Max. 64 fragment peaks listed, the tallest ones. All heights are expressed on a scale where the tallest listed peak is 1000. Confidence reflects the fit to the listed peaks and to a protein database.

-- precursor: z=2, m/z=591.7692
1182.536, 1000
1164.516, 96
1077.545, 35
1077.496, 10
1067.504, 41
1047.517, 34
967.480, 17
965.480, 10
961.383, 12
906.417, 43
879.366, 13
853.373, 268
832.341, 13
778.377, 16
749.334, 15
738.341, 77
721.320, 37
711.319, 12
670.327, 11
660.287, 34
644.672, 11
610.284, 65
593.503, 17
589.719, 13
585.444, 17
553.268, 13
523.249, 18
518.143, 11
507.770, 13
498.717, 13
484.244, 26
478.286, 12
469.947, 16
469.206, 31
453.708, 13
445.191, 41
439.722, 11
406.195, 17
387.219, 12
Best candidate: DK(+86.04)DQSDGFGK
Match probability: 0.90
Elemental formula: C49H75N13O21
Calculated mass: 1181.5200 Da
Error: +3.2 ppm
Matched intensity: 74%
Bond coverage: 6 of 9
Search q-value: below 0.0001
Protein: Scinderin (Scin, Q60604)
Residues: 349-358
Taxon: Mus musculus
Precursor neutral mass: 1181.524 Da
Residues the ladder does not order: D6-G7, F8-K10
Assigned peaks:
445.191,b3
523.249,y5
610.284,y6
660.287,b5
721.320,y7-NH3
738.341,y7
832.341,b7
853.373,y8
961.383,b8-H2O
1067.504,y9
1182.536,precursor

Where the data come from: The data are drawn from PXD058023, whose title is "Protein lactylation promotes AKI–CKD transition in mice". The sample under study is from Mus musculus. Experimental condition: material: kidney. The proteins had been digested by trypsin. The experiment used timsTOF Pro as its mass spectrometer. Note that fragments of known charge are reported as if singly charged.